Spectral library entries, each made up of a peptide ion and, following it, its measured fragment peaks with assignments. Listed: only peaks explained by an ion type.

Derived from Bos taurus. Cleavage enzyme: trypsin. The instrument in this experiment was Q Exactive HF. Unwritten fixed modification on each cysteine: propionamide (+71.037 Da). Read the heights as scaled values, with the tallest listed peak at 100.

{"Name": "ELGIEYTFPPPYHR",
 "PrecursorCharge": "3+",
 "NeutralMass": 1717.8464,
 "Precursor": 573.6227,
 "mz": [120.081, 136.076, 143.118, 171.112, 175.119, 215.139, 225.124, 247.107, 265.118, 286.651, 300.156, 335.177, 376.149, 383.702, 394.165, 395.228, 669.350, 766.400, 788.378, 913.474, 1014.518],
 "RelativeIntensity": [100, 21, 24, 12, 16, 30, 11, 9, 7, 8, 8, 19, 9, 65, 9, 10, 53, 85, 7, 11, 10],
 "annotation": ["immonium F", "immonium Y", "internal LG-CO", "internal LG", "y1", "a2", "b2-H2O", "internal YT-H2O", "internal YT", "y4^2", "b3", "y5^2", "internal EYT-H2O", "y6^2", "internal EYT", "b4-H2O", "y5", "y6", "b7-H2O", "y7", "y8"]}
Match probability: 99%

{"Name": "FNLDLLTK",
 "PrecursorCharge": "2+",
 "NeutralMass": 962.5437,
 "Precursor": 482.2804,
 "mz": [74.060, 84.081, 86.097, 88.040, 120.081, 129.102, 130.086, 147.112, 201.123, 215.139, 229.118, 230.151, 234.124, 245.091, 248.161, 262.118, 342.201, 361.244, 443.246, 474.328, 589.353, 702.440, 816.481],
 "RelativeIntensity": [2, 6, 100, 2, 99, 11, 6, 11, 5, 3, 4, 3, 2, 8, 15, 16, 4, 4, 2, 6, 6, 12, 5],
 "annotation": ["immonium T", "immonium K-NH3", "immonium L/I", "immonium D", "immonium F", "y1-H2O", "y1-NH3", "y1", "internal LD-CO", "internal LT", "internal LD", "y2-H2O", "a2", "b2-NH3", "y2", "b2", "internal LDL", "y3", "internal DLLT", "y4", "y5", "y6", "y7"]}
Match probability: 99%

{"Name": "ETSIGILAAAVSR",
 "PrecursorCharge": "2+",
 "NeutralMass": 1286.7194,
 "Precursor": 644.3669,
 "mz": [102.055, 112.086, 175.118, 213.086, 242.149, 262.150, 300.118, 432.257, 470.219, 503.290, 556.313, 574.334, 583.319, 687.415, 800.499, 857.516, 1057.639],
 "RelativeIntensity": [25, 15, 100, 16, 11, 23, 25, 16, 15, 26, 13, 41, 13, 84, 20, 91, 21],
 "annotation": ["a1", "immonium R-NH3", "y1", "b2-H2O", "internal AAV", "y2", "b3-H2O", "y4", "b5-H2O", "y5", "y6-H2O", "y6", "b6-H2O", "y7", "y8", "y9", "y11"]}
Match probability: 99%

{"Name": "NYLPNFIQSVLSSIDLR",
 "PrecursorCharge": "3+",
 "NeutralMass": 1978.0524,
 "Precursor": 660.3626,
 "mz": [136.076, 173.129, 175.119, 201.124, 212.103, 229.119, 242.150, 250.118, 278.112, 288.202, 359.170, 374.171, 391.196, 403.232, 472.256, 516.315, 600.315, 602.284, 603.348, 687.348, 690.377, 749.359, 785.437, 786.438, 803.459, 845.410, 862.438, 902.532, 989.558, 1099.625, 1100.586, 1117.627, 1230.704],
 "RelativeIntensity": [31, 10, 22, 14, 25, 7, 8, 55, 42, 100, 40, 9, 50, 9, 18, 7, 9, 8, 28, 11, 77, 24, 8, 10, 86, 8, 8, 9, 37, 8, 7, 30, 10],
 "annotation": ["immonium Y", "internal LS-CO", "y1", "internal LS", "internal PN", "internal ID", "internal IQ", "a2", "b2", "y2", "internal PNF", "b3-NH3", "b3", "y3", "internal LPNF", "y4", "internal PNFIQ", "b5", "y5", "internal PNFIQS", "y6", "b6", "y7-H2O", "y7-NH3", "y7", "b7-NH3", "b7", "y8", "y9", "y10-H2O", "y10-NH3", "y10", "y11"]}
Match probability: 90%

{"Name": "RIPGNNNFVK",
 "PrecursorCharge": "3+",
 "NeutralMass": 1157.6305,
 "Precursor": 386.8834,
 "mz": [84.081, 86.097, 87.055, 112.087, 120.081, 129.102, 130.086, 147.112, 155.081, 172.071, 175.119, 184.125, 229.092, 242.197, 246.181, 262.118, 269.123, 270.192, 361.183, 376.160, 393.247, 396.270, 424.266, 490.264, 507.291, 538.310, 604.307, 621.330, 635.324, 652.348, 718.343, 749.364, 766.385, 775.371],
 "RelativeIntensity": [24, 32, 40, 3, 30, 20, 27, 46, 3, 20, 25, 8, 7, 32, 15, 4, 7, 100, 3, 5, 12, 5, 33, 4, 7, 18, 4, 8, 8, 6, 3, 4, 4, 3],
 "annotation": ["immonium K-NH3", "immonium L/I", "immonium N", "immonium R-NH3", "immonium F", "y1-H2O", "y1-NH3", "y1", "internal PG", "internal GN", "b3-H2O^2", "b3^2", "internal NN", "a2", "y2", "internal NF", "internal PGN", "b2", "internal NFV", "internal NNF", "y3", "a4", "b4", "y4-NH3", "y4", "b5", "y5-NH3", "y5", "b6-NH3", "b6", "y6-NH3", "b7-NH3", "b7", "y7-NH3"]}
Match probability: 99%

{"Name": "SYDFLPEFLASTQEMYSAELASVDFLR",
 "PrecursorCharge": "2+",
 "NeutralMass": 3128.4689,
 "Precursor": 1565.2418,
 "mz": [223.108, 227.103, 233.164, 235.107, 251.102, 261.160, 263.102, 366.130, 374.172, 376.186, 426.165, 435.272, 485.205, 487.256, 495.189, 513.198, 550.299, 558.292, 598.288, 608.267, 626.282, 645.324, 649.362, 736.399, 807.436, 852.382, 920.520, 999.436, 1049.563, 1112.519, 1120.593, 1183.557, 1207.629, 1243.614, 1252.610, 1370.698, 1501.736, 1630.769, 1741.792, 1758.838, 1759.815, 1859.885, 1928.881, 1946.922, 2017.954, 2131.047, 2278.089, 2487.172, 2504.186],
 "RelativeIntensity": [11, 28, 9, 12, 16, 10, 11, 84, 51, 8, 9, 44, 29, 33, 15, 37, 37, 32, 21, 22, 29, 13, 18, 62, 50, 9, 35, 13, 30, 13, 30, 10, 69, 7, 20, 58, 50, 48, 11, 42, 18, 50, 8, 97, 84, 40, 20, 7, 100],
 "annotation": ["a2", "internal PE", "internal FL-CO", "internal DF-CO", "b2", "internal FL", "internal DF", "b3", "internal PEF", "internal DFL", "internal YDF", "y3", "a4", "internal FLPE", "b4-H2O", "b4", "y4", "internal PEFLA", "a5", "b5-H2O", "b5", "internal PEFLAS", "y5", "y6", "y7", "b7", "y8", "b8", "y9", "b9", "y10", "b10", "y11", "y22-H2O^2", "y22^2", "y12", "y13", "y14", "b15-H2O", "y15", "b15", "y16", "y17-H2O", "y17", "y18", "y19", "y20", "y22-NH3", "y22"]}
Match probability: 99%